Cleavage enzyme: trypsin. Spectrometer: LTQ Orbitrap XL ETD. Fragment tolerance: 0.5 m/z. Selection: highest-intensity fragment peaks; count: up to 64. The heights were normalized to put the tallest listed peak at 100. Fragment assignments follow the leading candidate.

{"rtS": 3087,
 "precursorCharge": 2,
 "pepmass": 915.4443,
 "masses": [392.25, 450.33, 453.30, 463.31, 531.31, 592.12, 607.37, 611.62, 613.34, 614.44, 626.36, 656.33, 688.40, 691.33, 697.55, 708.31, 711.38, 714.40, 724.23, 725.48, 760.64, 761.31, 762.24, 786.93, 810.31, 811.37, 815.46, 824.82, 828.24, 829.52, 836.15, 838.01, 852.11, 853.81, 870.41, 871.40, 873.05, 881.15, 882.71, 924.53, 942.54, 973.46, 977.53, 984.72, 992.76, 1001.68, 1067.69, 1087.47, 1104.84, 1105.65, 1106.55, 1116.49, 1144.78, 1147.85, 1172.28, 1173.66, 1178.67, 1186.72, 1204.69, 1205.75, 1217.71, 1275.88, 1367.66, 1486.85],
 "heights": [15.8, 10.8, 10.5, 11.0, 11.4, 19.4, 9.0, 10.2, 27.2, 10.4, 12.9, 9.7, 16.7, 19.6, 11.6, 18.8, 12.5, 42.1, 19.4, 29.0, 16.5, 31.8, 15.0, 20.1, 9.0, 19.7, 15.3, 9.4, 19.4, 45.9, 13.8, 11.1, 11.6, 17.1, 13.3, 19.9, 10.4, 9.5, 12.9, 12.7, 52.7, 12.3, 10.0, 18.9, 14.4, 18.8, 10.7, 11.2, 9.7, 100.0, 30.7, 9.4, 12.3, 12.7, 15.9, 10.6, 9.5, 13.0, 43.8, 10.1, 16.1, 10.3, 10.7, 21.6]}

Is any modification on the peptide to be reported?
No reportable modification.

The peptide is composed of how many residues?
The peptide is 16 residues long.

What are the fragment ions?
y6 (613.34), y7 +T (714.40), y8 +D (829.52), y9 +L (942.54), y10 +Y (1105.65), y11 +V (1204.69), b3 +NNY (392.25), b4 +A (463.31), b5 +Y (626.36), b6 +V (725.48), b8 +YL (1001.68), b9 +D (1116.49), b10 +T (1217.71), y9-H2O (924.53), y11-H2O (1186.72), b6-NH3 (708.31), b7-H2O (870.41), b7-NH3 (871.40), a6 or y7-NH3 (697.55), y12 or b12-H2O (1367.66), y6 isotope (614.44), y10 isotope (1106.55), y11 isotope (1205.75)

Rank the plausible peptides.
NNYAYVYLDTPAAAQR, probability 99%

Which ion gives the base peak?
Peak m/z 1105.65 -> y10: the last 10 residues (YLDTPAAAQR), charge 1+.